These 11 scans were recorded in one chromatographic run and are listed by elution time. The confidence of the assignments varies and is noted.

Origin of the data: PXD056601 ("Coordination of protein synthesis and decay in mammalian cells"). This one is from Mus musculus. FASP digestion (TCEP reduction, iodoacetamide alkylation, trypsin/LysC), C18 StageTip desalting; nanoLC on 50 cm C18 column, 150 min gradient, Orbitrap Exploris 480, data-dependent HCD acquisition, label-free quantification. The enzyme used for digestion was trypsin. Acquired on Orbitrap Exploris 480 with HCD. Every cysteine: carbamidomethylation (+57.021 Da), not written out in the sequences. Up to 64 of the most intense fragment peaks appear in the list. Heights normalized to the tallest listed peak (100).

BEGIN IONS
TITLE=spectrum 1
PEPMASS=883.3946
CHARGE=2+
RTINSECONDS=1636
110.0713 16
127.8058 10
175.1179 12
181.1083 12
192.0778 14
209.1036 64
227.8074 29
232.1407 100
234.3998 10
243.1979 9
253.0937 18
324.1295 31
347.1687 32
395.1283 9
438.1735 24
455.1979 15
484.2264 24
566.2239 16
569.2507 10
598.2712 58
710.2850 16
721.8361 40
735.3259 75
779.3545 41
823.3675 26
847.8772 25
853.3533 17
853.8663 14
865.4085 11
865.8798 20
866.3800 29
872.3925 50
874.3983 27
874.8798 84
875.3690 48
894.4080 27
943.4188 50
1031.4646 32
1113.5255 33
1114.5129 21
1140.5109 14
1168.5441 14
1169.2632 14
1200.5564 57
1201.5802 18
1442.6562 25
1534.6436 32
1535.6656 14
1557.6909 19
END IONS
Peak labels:
- 175.1179: y(1)
- 232.1407: y(2)
- 347.1687: y(3)
- 484.2264: y(4)
- 598.2712: y(5)
- 735.3259: y(6)
- 872.3925: y(7)
- 943.4188: y(8)
- 1113.5255: y(10)
- 1200.5564: y(11)
- 1442.6562: y(13)
- 721.8361: y(13)^2
- 1557.6909: y(14)
- 779.3545: y(14)^2
- 847.8772: y(15)^2
- 209.1036: b(2)
- 324.1295: b(3)
- 438.1735: b(4)
- 566.2239: b(5)
- 710.2850: b(7)
- 823.3675: b(8)
- 894.4080: b(9)
- 1031.4646: b(10)
- 1534.6436: b(14)
- 181.1083: a(2)
- 874.3983: precursor-18^2
- 874.8798: precursor-17^2
- 253.0937: internal-HD
- 110.0713: H immonium
Peptide: AHDNQSGLAHHNHDGR, probability 0.99
Formula: C70H104N30O25 | Cleavages seen: 15 of 15

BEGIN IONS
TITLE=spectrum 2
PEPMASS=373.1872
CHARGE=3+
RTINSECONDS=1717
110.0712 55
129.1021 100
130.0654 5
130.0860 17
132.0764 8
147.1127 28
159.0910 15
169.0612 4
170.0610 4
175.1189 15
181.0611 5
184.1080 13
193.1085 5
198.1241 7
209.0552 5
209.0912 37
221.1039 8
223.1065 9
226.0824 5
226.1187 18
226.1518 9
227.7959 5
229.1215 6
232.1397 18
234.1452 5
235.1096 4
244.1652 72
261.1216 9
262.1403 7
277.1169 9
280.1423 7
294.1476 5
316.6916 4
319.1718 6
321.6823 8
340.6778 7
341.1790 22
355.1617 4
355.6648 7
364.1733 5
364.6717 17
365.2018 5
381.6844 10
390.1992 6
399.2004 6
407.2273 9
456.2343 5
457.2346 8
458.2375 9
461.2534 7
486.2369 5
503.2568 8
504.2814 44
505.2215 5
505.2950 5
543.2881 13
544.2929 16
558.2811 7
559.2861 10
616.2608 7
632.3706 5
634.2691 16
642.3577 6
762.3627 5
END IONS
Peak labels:
- 147.1127: y(1)
- 262.1403: y(2)
- 390.1992: y(3)
- 505.2215: y(4)
- 634.2691: y(5)
- 762.3627: y(6)
- 381.6844: y(6)^2
- 129.1021: y(1)-18
- 130.0860: y(1)-17
- 616.2608: y(5)-18
- 226.0824: b(2)-17
Peptide: NQLKEDQDK, probability 0.90
Formula: C45H76N14O19 | Cleavages seen: 6 of 8

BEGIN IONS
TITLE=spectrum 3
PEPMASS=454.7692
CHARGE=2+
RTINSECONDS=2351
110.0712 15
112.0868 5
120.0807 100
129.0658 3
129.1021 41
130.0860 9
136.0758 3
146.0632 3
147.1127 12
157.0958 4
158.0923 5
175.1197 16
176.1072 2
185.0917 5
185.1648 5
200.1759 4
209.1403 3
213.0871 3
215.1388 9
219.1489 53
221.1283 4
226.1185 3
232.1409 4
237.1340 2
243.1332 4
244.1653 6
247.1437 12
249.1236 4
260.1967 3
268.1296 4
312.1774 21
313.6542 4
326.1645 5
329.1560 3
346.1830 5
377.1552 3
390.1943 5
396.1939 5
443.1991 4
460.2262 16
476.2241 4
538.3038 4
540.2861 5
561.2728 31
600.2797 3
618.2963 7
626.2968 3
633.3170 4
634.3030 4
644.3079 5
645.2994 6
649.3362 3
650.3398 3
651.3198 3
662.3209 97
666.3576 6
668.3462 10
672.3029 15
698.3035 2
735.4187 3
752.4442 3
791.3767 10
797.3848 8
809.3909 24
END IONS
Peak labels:
- 147.1127: y(1)
- 260.1967: y(2)
- 752.4442: y(6)
- 157.0958: b(2)
- 649.3362: b(6)
- 130.0860: y(1)-17
- 735.4187: y(6)-17
- 268.1296: b(3)-17
- 396.1939: b(4)-17
- 129.1021: a(2)
- 110.0712: H immonium
Peptide: GVQQHVLK, probability 0.85
Formula: C40H69N13O11 | Cleavages seen: 3 of 7

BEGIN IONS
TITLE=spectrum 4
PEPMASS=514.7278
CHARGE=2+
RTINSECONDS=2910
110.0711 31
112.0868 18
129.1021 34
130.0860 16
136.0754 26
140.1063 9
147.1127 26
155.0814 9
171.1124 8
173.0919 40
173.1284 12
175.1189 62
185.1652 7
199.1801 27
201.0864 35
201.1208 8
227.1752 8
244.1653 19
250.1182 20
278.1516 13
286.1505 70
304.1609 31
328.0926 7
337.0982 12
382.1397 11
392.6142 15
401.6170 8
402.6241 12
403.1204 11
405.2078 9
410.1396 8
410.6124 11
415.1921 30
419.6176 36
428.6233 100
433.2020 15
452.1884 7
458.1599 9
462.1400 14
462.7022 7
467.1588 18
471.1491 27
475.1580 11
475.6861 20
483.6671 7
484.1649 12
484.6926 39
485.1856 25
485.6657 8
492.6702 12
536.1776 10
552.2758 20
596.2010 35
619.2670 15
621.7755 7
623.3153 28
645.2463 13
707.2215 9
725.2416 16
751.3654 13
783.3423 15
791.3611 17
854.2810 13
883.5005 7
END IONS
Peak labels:
- 175.1189: y(1)
- 304.1609: y(2)
- 405.2078: y(3)
- 552.2758: y(4)
- 623.3153: y(5)
- 783.3423: y(6)
- 286.1505: y(2)-18
- 112.0868: R-17 immonium
Peptide: GSTCAFTER, probability 0.99
Formula: C41H65N13O16S | Cleavages seen: 6 of 8

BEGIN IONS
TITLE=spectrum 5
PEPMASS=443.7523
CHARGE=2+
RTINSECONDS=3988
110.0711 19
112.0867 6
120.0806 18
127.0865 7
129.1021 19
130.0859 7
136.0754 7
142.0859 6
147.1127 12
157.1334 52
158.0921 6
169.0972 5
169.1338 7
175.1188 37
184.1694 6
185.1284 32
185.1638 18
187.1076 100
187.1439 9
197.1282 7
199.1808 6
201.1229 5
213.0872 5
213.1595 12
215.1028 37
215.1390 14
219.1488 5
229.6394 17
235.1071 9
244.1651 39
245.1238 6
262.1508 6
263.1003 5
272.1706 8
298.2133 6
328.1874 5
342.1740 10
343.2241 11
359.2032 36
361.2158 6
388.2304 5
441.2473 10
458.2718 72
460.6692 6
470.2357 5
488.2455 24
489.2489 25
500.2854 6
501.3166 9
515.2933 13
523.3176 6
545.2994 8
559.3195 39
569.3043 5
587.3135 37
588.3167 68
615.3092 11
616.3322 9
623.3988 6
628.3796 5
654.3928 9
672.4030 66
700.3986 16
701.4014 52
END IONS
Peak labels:
- 175.1188: y(1)
- 262.1508: y(2)
- 361.2158: y(3)
- 458.2718: y(4)
- 229.6394: y(4)^2
- 559.3195: y(5)
- 672.4030: y(6)
- 215.1028: b(2)
- 328.1874: b(3)
- 158.0921: y(1)-17
- 245.1238: y(2)-17
- 441.2473: y(4)-17
- 654.3928: y(6)-18
- 187.1076: a(2)
- 112.0867: R-17 immonium
Peptide: DVLTPVSR, probability 0.99
Formula: C38H67N11O13 | Cleavages seen: 6 of 7

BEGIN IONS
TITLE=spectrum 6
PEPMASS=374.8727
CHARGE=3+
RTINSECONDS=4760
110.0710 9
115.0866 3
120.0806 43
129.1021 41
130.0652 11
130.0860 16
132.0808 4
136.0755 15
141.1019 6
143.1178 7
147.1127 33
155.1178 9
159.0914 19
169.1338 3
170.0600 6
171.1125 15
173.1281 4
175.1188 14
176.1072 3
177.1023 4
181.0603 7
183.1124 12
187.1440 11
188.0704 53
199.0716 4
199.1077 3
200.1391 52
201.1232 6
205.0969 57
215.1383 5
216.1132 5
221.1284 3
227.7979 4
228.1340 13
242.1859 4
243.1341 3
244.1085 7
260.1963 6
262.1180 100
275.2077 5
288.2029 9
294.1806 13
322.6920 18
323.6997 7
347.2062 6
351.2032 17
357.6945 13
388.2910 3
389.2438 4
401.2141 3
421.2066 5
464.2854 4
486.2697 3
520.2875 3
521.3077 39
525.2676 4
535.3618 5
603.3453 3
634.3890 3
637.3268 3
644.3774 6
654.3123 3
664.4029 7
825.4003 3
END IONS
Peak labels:
- 147.1127: y(1)
- 275.2077: y(2)
- 388.2910: y(3)
- 535.3618: y(4)
- 664.4029: y(5)
- 389.2438: y(6)^2
- 129.1021: y(1)-18
- 130.0860: y(1)-17
- 323.6997: y(5)-18^2
- 120.0806: F immonium
Peptide: EDTLEFLKK, probability 0.99
Formula: C51H83N11O17 | Cleavages seen: 6 of 8

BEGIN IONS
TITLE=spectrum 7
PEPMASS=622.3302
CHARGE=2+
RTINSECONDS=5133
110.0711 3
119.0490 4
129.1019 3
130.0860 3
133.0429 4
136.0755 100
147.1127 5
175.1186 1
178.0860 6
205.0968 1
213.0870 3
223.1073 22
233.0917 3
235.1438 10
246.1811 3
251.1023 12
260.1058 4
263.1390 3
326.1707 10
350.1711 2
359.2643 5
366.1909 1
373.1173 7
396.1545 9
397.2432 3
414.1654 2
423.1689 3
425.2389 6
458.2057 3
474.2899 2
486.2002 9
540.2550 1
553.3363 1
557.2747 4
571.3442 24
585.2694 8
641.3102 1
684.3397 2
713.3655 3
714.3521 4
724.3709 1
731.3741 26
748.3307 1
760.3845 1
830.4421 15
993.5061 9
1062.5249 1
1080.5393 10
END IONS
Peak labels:
- 147.1127: y(1)
- 246.1811: y(2)
- 359.2643: y(3)
- 474.2899: y(4)
- 129.1019: y(1)-18
- 130.0860: y(1)-17
- 557.2747: y(10)-17^2
Peptide: LAPEVMEDLVK, probability 0.60

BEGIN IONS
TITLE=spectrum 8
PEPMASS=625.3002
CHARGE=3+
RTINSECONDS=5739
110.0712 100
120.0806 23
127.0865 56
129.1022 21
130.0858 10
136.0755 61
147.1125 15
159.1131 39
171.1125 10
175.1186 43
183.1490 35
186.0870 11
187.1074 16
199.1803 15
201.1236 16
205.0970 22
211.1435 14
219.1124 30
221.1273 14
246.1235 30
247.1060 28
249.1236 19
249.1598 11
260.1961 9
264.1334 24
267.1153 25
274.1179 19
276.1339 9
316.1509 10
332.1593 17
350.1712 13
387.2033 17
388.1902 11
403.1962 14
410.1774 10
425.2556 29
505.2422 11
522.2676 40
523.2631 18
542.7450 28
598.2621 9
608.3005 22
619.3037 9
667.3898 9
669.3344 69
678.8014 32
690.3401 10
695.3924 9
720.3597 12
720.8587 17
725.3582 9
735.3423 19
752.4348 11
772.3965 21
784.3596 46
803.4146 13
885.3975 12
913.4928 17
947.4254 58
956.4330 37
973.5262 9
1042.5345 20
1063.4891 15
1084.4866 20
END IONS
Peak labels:
- 175.1186: y(1)
- 522.2676: y(4)
- 669.3344: y(5)
- 784.3596: y(6)
- 947.4254: y(7)
- 1084.4866: y(8)
- 542.7450: y(8)^2
- 678.8014: y(11)^2
- 735.3423: y(12)^2
- 505.2422: y(4)-17
- 598.2621: y(9)-17^2
- 274.1179: b(2)-18
- 387.2033: b(3)-18
- 388.1902: b(3)-17
- 772.3965: b(7)-18
- 264.1334: a(2)
- 186.0870: internal-GQ
- 201.1236: internal-LS
- 332.1593: internal-FPS
- 410.1774: internal-SGQH
- 110.0712: H immonium
- 120.0806: F immonium
- 136.0755: Y immonium
Peptide: QYLLSGQHYDFPSYR, probability 0.99
Formula: C87H120N22O25 | Cleavages seen: 8 of 14

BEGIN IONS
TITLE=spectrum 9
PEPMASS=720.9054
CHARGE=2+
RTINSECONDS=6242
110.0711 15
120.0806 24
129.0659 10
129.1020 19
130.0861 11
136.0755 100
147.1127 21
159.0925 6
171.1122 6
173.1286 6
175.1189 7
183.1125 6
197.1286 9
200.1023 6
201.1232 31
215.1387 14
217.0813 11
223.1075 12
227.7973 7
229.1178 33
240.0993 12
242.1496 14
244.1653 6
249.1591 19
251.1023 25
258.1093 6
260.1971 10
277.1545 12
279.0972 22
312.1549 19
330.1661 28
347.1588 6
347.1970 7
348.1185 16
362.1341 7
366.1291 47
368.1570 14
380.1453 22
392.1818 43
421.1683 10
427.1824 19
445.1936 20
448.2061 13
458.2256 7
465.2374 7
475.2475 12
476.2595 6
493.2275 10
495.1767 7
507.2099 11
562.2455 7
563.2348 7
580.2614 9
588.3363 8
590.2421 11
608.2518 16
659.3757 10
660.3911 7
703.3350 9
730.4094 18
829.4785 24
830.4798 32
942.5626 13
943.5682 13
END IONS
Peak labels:
- 147.1127: y(1)
- 260.1971: y(2)
- 942.5626: y(8)
- 258.1093: b(2)
- 129.1020: y(1)-18
- 130.0861: y(1)-17
- 240.0993: b(2)-18
- 368.1570: b(3)-18
- 943.5682: y(8) isotope
Peptide: EQQLQQELLALK, probability 0.90
Formula: C63H109N17O21 | Cleavages seen: 4 of 11
Probably co-isolated: YSDMIVAAIQAEK, charge 2, m/z 719.86; its peaks: b(2) 251.1023, b(3) 366.1291, y(4) 475.2475, y(5) 588.3363, y(6) 659.3757, y(7) 730.4094, y(8) 829.4785

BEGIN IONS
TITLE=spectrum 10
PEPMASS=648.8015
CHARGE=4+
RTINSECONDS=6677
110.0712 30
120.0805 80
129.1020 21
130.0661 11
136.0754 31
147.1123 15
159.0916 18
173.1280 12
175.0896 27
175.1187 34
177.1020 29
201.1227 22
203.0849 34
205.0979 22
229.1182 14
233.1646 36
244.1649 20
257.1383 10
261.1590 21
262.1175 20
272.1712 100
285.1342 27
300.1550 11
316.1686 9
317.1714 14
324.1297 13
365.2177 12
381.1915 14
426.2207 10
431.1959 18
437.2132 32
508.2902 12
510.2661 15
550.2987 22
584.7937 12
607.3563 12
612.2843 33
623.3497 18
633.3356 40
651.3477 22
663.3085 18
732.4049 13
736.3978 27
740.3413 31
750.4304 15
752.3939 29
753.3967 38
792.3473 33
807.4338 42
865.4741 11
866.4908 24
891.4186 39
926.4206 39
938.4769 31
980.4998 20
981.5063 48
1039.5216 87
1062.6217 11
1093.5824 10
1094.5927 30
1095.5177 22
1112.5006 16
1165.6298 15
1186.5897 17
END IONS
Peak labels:
- 175.1187: y(1)
- 426.2207: y(3)
- 612.2843: y(5)
- 740.3413: y(6)
- 926.4206: y(7)
- 1112.5006: y(8)
- 324.1297: b(3)
- 437.2132: b(4)
- 550.2987: b(5)
- 651.3477: b(6)
- 205.0979: y(3)-17^2
- 633.3356: b(6)-18
- 317.1714: b(6)-18^2
- 732.4049: b(7)-18
- 300.1550: internal-GEL
- 110.0712: H immonium
- 159.0916: W immonium
Peptide: HGELITVLDDSDANWWQGENHR, probability 0.90
Formula: C112H162N34O38 | Cleavages seen: 10 of 21
Probably co-isolated: MALDIEIATYR, charge 2, m/z 648.34; its peaks: b(2) 203.0849, b(3) 316.1686, b(4) 431.1959, y(4) 510.2661, y(5) 623.3497, y(6) 752.3939, y(7) 865.4741, y(8) 980.4998, y(9) 1093.5824

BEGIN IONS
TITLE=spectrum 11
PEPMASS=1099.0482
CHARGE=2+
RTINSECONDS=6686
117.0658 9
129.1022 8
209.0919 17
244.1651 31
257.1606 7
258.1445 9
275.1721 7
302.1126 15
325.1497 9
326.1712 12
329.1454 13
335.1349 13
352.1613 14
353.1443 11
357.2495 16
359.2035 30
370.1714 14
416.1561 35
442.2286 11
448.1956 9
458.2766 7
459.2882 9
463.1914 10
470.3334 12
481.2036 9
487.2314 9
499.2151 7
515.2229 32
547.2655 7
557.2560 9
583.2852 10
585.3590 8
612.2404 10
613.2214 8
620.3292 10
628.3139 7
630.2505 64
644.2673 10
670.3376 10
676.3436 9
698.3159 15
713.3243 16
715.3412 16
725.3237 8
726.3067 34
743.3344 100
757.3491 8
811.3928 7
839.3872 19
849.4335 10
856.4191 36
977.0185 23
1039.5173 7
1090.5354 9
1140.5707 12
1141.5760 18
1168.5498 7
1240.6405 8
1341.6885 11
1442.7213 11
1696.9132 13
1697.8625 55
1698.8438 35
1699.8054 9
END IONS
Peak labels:
- 275.1721: y(2)
- 459.2882: y(4)
- 977.0185: y(17)^2
- 1168.5498: b(10)
- 713.3243: b(12)^2
- 129.1022: y(1)-18
- 257.1606: y(2)-18
- 258.1445: y(2)-17
- 1090.5354: precursor-17^2
Peptide: EDIRPEEIADQELAEAIQK, probability 0.90
Formula: C93H153N25O36 | Cleavages seen: 5 of 18